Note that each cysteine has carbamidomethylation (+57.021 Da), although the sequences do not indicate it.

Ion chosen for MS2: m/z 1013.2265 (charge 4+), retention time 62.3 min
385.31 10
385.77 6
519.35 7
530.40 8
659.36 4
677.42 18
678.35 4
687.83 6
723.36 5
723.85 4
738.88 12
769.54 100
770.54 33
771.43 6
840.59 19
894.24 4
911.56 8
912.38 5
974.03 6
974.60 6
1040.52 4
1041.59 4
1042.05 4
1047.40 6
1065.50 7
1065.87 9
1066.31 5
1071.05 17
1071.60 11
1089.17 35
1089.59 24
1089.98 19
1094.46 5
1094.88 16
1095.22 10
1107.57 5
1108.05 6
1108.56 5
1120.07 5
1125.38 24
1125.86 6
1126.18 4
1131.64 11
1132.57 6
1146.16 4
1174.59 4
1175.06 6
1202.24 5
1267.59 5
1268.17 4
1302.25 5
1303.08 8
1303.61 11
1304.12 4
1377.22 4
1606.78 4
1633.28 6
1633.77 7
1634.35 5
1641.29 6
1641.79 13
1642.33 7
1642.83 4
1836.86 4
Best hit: SAELEFPLDEP(ox)DSM(ox)GADPGPPDEKDPLGAEAAPGALGQVK (15%) / SAELEFPLDEPDSM(ox)GADP(ox)GPPDEKDPLGAEAAPGALGQVK (10%)
Neutral mass: 4048.877 Da
Assigned peaks for the leading candidate: y(8) at 769.54; y(8) M+1 at 770.54; y(34)(3+) at 1125.38; y(9) at 840.59; b(6) at 677.42; y(23)(3+) at 738.88; b(10) at 1131.64; y(8)(2+) at 385.31; y(10) at 911.56; b(5) at 530.40; b(10) M+1 at 1132.57; b(32)(2+) at 1641.29; a(9) at 974.60; y(23)(2+) at 1107.57; y(10) M+1 at 912.38; b(17) at 1836.86; y(11) at 1040.52; b(6)-18 at 659.36; b(6) M+1 at 678.35

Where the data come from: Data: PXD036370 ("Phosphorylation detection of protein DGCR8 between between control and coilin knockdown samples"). The sample originates from Homo sapiens. Sample conditions: material: DGCR8 protein gel band; genotype: control; extract: in-gel tryptic digest. Digest: trypsin. Fragmentation: CID; instrument: Orbitrap Fusion. Low-resolution MS/MS; allow 0.5 m/z on fragment masses.